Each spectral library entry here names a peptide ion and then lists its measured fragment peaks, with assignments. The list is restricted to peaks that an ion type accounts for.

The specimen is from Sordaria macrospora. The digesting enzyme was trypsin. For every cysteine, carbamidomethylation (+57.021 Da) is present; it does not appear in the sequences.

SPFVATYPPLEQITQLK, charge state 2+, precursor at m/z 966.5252
136.075 = 18 imm. Y, 157.097 = 36 a2, 185.092 = 48 b2
217.134 = 34 int(PF-CO), 219.150 = 28 int(FV-CO), 245.128 = 83 int(PF)
247.145 = 20 int(FV), 314.149 = 51 b3-H2O, 332.160 = 258 b3
344.197 = 92 int(PFV), 413.219 = 15 b4-H2O, 415.234 = 53 int(PFVA)
431.228 = 114 b4, 437.241 = 38 int(PPLE), 474.273 = 17 a5
484.254 = 38 b5-H2O, 489.302 = 40 y4, 502.266 = 100 b5
565.298 = 65 int(PPLEQ), 583.847 = 21 y10++, 585.303 = 125 b6-H2O
602.391 = 17 y5, 603.311 = 46 b6, 738.383 = 20 a7
748.370 = 94 b7-H2O, 766.382 = 36 b7, 859.484 = 25 y7
1069.629 = 99 y9, 1148.668 = 29 y10-H2O, 1149.671 = 36 y10-NH3
1166.677 = 1000 y10, 1329.740 = 103 y11, 1330.743 = 111 y11 isotope
1430.790 = 91 y12, 1431.793 = 118 y12 isotope, 1484.810 = 27 y13-NH3
1501.832 = 81 y13, 1502.835 = 130 y13 isotope
How sure: firm

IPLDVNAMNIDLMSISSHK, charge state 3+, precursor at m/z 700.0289
183.149 = 197 a2, 266.160 = 115 y2-H2O, 284.172 = 126 y2
317.127 = 78 int(NAM), 326.171 = 280 int(PLD), 371.201 = 128 y3
425.235 = 114 int(PLDV), 458.235 = 235 y4, 538.326 = 71 b5
571.320 = 139 y5, 610.315 = 88 int(PLDVNA), 652.362 = 173 b6
658.347 = 1000 y6, 706.381 = 106 b7-NH3, 723.396 = 584 b7
789.387 = 903 y7, 854.441 = 143 b8, 902.474 = 401 y8
968.482 = 678 b9, 1017.500 = 562 y9, 1196.592 = 418 b11
How sure: firm

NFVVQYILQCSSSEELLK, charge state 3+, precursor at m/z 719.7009
228.134 = 167 int(VQ), 234.124 = 609 a2, 242.150 = 207 int(LQ)
249.159 = 60 int(YI-CO), 260.197 = 129 y2, 262.119 = 419 b2
277.154 = 65 int(YI), 292.128 = 65 int(QY), 327.201 = 150 int(VVQ)
361.187 = 689 b3, 373.277 = 116 y3, 391.197 = 178 int(VQY)
405.214 = 106 int(QYI), 460.257 = 152 b4, 490.266 = 84 int(VVQY)
502.326 = 161 y4, 504.282 = 76 int(VQYI), 588.315 = 139 b5
631.365 = 70 y5, 734.350 = 214 b6-NH3, 751.375 = 486 b6
805.429 = 479 y7, 847.432 = 127 b7-NH3, 864.457 = 275 b7
892.462 = 818 y8, 1052.492 = 1000 y9, 1162.542 = 238 y10-H2O
1163.526 = 280 y10-NH3, 1180.552 = 352 y10, 1293.646 = 214 y11
How sure: firm

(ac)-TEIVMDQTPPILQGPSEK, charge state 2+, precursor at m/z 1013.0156
147.112 = 11 y1, 213.159 = 11 int(IV), 231.117 = 14 int(VM)
255.097 = 210 b2-H2O, 273.108 = 135 b2, 308.198 = 26 int(PPI)
345.139 = 36 int(DQT), 358.197 = 162 a3, 375.132 = 21 int(MDQ)
386.192 = 702 b3, 421.279 = 30 int(PPIL), 459.226 = 23 int(IVMD)
460.239 = 50 y4, 476.180 = 56 int(MDQT), 485.260 = 500 b4
517.261 = 232 y5, 549.338 = 71 int(PPILQ), 606.359 = 25 int(PPILQG)
616.299 = 46 b5, 627.309 = 22 y6-H2O, 628.296 = 70 y6-NH3
645.320 = 80 y6, 758.404 = 166 y7, 943.413 = 19 b8-NH3
960.432 = 79 b8, 968.542 = 71 y9, 1047.587 = 34 y10-H2O
1065.597 = 1000 y10, 1166.638 = 177 y11, 1277.675 = 49 y12-NH3
1392.701 = 31 y13-NH3, 1540.756 = 51 y14
How sure: firm

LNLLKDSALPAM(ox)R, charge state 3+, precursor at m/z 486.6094
141.102 = 23 int(PA-CO), 169.097 = 22 int(PA), 175.119 = 48 y1
200.139 = 31 a2, 211.107 = 36 b2-NH3, 228.134 = 205 b2
242.186 = 12 int(LK), 244.129 = 24 int(KD), 256.090 = 10 int(DSA-H2O)
258.155 = 27 y2-CH4SO, 274.102 = 13 int(DSA), 302.168 = 11 y5++
322.154 = 18 y2, 329.193 = 67 y3-CH4SO, 341.217 = 156 b3
387.183 = 12 int(DSAL), 393.190 = 82 y3, 402.196 = 39 int(KDSA)
426.245 = 727 y4-CH4SO, 454.301 = 27 b4, 473.217 = 12 y4-NH3
490.244 = 1000 y4, 502.762 = 33 y9++, 539.327 = 42 y5-CH4SO
603.325 = 37 y5, 615.838 = 16 y11++, 679.409 = 11 b6-H2O
761.384 = 27 y7, 766.441 = 12 b7-H2O, 784.445 = 41 b7
812.419 = 62 y8-CH4SO, 827.499 = 21 a8, 837.479 = 87 b8-H2O
838.472 = 50 b8-NH3, 855.491 = 236 b8, 876.414 = 66 y8
940.520 = 25 y9-CH4SO
How sure: firm